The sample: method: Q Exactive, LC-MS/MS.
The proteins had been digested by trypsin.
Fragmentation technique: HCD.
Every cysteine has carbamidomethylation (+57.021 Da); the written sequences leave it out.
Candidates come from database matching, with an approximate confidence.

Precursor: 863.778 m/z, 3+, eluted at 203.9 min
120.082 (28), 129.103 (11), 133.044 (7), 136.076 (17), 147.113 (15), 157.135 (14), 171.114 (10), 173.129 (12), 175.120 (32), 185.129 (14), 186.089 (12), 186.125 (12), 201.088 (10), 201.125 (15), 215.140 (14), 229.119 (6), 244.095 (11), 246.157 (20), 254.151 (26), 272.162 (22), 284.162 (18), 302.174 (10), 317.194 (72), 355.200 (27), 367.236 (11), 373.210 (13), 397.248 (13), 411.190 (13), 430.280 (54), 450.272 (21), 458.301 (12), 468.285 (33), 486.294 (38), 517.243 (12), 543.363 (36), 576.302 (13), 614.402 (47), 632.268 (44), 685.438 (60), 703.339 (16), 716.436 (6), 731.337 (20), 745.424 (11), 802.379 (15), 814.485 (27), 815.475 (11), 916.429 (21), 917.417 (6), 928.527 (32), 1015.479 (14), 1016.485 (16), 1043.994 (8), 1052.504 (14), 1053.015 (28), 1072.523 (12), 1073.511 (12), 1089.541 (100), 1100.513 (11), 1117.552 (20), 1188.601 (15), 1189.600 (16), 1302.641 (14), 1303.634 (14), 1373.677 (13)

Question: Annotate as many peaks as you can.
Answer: Imm-F (120.08); Imm-C(cam) (133.04); a2 (157.14); int VA (171.11); int SL-CO (173.13); y1 (175.12); b2 (185.13); int AN (186.09); int EA (201.09); int SL (201.13); int LT (215.14); int GAD (244.10); y2 (246.16); b3-H2O (254.15); b3 (272.16); int SLT-H2O (284.16); int SLT (302.17); y3 (317.19); b4-H2O (367.24); int ASLT (373.21); y4 (430.28); a5 (458.30); b5-H2O (468.29); b5 (486.29); int PGFSGA (517.24); y5 (543.36); y6 (614.40); y7 (685.44); y8 (814.49); y21-NH3++ (1043.99); y10-NH3 (1072.52); y10 (1089.54); b12 (1117.55); y11 (1188.60); y11 M+1 (1189.60); y12 (1302.64); y12 M+1 (1303.63)

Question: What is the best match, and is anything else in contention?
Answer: LASLTPGFSGADVANVCN[Deamidated]EAALIAAR
Confidence: 98%

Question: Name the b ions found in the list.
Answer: b2, b3, b5 and b12.

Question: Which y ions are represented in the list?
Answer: y1, y2, y3, y4, y5, y6, y7, y8, y10, y11 and y12.